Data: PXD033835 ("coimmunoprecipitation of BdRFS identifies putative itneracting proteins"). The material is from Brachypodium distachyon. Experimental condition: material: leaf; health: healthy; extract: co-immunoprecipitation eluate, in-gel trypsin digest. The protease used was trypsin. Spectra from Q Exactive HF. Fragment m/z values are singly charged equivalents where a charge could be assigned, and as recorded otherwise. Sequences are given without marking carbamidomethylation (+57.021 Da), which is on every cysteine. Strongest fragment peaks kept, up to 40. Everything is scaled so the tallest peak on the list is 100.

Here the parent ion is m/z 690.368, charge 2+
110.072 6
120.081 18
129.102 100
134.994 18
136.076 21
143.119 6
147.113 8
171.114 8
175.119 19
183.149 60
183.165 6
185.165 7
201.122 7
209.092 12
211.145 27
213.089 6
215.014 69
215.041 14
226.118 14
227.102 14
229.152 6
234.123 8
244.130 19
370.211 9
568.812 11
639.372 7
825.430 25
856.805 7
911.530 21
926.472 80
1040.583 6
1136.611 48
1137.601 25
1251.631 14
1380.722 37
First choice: KDPITGEVFAFR (99%)
Modified residues: none
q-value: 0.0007
Species: Brachypodium distachyon
Matched peaks: 175.119 (y1), 639.372 (y5), 825.430 (y7), 926.472 (y8), 1136.611 (y10), 568.812 (y10++), 1251.631 (y11), 244.130 (b2), 226.118 (b2-H2O), 227.102 (b2-NH3), 120.081 (imm. F)